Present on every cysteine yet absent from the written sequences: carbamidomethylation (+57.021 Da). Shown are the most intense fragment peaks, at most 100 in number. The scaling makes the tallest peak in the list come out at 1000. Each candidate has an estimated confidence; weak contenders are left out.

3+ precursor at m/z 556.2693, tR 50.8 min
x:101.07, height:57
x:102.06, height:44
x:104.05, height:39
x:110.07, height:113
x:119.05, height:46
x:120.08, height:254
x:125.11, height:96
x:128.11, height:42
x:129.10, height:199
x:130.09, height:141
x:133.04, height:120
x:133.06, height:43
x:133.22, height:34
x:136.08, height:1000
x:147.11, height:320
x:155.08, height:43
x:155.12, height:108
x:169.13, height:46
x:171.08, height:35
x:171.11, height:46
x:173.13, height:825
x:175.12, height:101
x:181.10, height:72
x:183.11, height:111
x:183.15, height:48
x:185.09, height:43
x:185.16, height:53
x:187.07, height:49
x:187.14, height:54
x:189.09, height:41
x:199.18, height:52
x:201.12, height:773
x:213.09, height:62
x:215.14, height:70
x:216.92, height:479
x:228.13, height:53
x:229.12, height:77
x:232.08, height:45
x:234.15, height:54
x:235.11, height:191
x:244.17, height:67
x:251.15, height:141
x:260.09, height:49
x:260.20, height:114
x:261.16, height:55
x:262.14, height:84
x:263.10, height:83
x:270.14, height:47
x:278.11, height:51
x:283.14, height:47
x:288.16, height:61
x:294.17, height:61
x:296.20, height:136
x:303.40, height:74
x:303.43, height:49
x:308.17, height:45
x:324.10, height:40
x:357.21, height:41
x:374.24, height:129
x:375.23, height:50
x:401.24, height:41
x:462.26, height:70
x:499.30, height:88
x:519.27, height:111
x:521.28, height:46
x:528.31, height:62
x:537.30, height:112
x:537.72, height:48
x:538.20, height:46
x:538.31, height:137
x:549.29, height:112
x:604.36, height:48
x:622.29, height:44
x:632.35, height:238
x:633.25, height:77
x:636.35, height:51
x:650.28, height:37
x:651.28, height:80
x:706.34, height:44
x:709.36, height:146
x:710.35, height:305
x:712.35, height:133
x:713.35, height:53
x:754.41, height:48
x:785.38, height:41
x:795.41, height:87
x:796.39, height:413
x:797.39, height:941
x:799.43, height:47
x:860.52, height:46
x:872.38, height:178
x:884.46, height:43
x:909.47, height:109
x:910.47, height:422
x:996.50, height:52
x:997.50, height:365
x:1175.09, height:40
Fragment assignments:
y1 147.11
y2 262.14
y4 462.26
y5 549.29
y6 712.35
y7 872.38
b2 251.15
b5 519.27
b6 632.35
b7 795.41
y1-H2O 129.10
y1-NH3 130.09
y3-H2O 357.21
a6 604.36
SSI-H2O internal 270.14
SSI internal 288.16
Imm-H 110.07
Imm-C(cam) 133.04
Imm-Y 136.08
Best match: IHGPNLYCYSSIDK
Probability correct: 0.99
Modifications: only the fixed ones; Formula: C74H111N19O23S; From protein: Hemopexin (Hpx, Q91X72); Residues: 426-439; Residues the ladder does not order: I1-H2, G3-N5, S11-I12

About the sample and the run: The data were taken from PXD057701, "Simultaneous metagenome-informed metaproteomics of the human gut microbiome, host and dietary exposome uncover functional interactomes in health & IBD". The study's record names Homo sapiens and Mus musculus. Metagenome-informed metaproteomics of stool and mucosa was used to profile host, dietary and microbial proteins together in mice and humans under colonization, diet changes, antibiotic perturbation and inflammation. These runs are mouse stool samples taken at different days of an antibiotic (ampicillin) perturbation. The proteins had been digested by trypsin. Ion dissociation was performed by HCD.